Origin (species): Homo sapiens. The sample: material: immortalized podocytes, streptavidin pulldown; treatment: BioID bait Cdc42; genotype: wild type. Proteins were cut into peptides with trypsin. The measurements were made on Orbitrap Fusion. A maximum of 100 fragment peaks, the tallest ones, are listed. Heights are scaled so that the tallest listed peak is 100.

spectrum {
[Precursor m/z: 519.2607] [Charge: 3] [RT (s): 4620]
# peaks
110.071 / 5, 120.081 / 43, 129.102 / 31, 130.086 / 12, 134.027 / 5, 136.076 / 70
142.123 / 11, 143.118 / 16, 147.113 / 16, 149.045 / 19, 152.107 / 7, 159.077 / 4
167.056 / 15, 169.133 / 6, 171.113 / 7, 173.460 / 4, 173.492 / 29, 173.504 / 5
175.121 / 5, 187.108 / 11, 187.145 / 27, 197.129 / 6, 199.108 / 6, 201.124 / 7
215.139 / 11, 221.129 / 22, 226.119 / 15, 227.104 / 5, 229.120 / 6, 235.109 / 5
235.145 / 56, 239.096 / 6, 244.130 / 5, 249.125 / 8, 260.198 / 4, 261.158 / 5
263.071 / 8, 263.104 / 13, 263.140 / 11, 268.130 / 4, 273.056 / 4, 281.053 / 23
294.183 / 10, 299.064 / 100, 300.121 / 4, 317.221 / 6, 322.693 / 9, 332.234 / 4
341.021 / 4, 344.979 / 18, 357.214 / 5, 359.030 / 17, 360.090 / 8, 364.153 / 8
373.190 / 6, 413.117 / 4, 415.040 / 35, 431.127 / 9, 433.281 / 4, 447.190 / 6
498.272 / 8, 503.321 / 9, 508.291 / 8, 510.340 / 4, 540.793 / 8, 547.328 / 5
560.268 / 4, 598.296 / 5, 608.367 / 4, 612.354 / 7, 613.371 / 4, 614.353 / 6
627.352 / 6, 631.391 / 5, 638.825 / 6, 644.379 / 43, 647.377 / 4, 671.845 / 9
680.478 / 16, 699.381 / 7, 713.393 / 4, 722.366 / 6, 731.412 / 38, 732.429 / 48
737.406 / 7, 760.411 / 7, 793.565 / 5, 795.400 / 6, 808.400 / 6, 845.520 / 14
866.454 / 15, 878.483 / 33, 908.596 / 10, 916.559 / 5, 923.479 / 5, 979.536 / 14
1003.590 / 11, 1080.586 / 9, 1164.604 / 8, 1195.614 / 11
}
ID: YVEC[+58.0055]SALTQK[+58.0055]GLK
Estimated confidence: 75%
Alternative assignments: n/a
Fragment ions: 136.076 immonium Y; 235.145 a2; 732.429 y6; 129.102 y1-18; 147.113 y1; 845.520 y7; 130.086 y1-17; 1003.590 y9; 263.140 b2; 503.321 y4; 1164.604 y10; 614.353 y5-17; 317.221 y3; 916.559 y8; 631.391 y5; 357.214 int K[+58.0055]GL; 260.198 y2